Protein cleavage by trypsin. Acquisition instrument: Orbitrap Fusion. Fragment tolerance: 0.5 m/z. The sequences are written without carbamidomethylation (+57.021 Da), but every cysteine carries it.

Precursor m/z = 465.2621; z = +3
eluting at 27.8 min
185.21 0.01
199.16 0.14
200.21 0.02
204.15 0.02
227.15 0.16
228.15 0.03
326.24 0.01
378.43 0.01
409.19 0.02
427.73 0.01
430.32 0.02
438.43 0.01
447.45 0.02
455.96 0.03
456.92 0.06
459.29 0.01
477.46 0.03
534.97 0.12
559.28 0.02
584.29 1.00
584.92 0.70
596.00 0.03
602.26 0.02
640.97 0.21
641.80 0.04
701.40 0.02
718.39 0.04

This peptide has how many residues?
It contains 13 residues.

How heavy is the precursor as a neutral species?
A neutral mass of 1392.764 Da follows from (m/z − 1.00728) × 3.

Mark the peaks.
477.46,y9++
534.97,y10++ +D
584.29,y11++ +V
640.97,y12++ +L
227.15,b2+ +IL
596.00,b11++
199.16,a2+

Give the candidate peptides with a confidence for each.
ILVDVVHDGIEGK
Probability correct: 0.99
Also possible: none

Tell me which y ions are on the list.
y9, y10, y11 and y12.

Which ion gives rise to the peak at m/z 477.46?
The signal at m/z 477.46 corresponds to y9++, namely the last 9 residues (VVHDGIEGK), charge 2+.